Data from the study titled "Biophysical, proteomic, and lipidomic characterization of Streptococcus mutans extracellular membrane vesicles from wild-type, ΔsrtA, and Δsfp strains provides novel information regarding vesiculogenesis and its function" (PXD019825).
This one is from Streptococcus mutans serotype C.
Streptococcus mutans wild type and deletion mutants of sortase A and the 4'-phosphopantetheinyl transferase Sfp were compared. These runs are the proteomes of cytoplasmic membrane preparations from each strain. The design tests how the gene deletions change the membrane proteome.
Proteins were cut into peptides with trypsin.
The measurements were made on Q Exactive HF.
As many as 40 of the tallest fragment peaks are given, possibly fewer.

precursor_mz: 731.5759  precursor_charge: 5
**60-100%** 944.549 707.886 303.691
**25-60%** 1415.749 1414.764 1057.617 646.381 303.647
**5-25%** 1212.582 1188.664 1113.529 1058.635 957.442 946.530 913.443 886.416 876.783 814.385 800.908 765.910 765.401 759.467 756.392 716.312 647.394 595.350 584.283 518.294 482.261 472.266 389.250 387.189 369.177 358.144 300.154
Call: AVDTLGEEAAAVFDAHLMVLADPEMIGQIKETIR [strong]
Formula: C160H261N41O52S2; Monoisotopic mass: 3652.8481 Da; Matched intensity: 62%; Backbone bonds with an ion: 13 of 33; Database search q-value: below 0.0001; Organism: Streptococcus mutans; Residues whose order the peaks leave open: A1-T4, L5-A9, A11-L20, P23-E24, G27-Q28, T32-R34
Peaks accounted for: y(8) = 944.549; y(12) 2+ = 707.886; y(12) = 1414.764; y(9) = 1057.617; y(5) = 646.381; b(9) = 886.416; y(10) = 1188.664; int LGE = 300.154; int PEM = 358.144; b(10) = 957.442; y(3) = 389.250; b(4) = 387.189; y(12) 3+ = 472.266; b(5)-H2O = 482.261; y(14) 2+ = 800.908; y(13) 2+ isotope = 765.910; y(4) = 518.294; b(4)-H2O = 369.177; y(13)-H2O 2+ = 756.392; y(13) 2+ = 765.401; y(6) = 759.467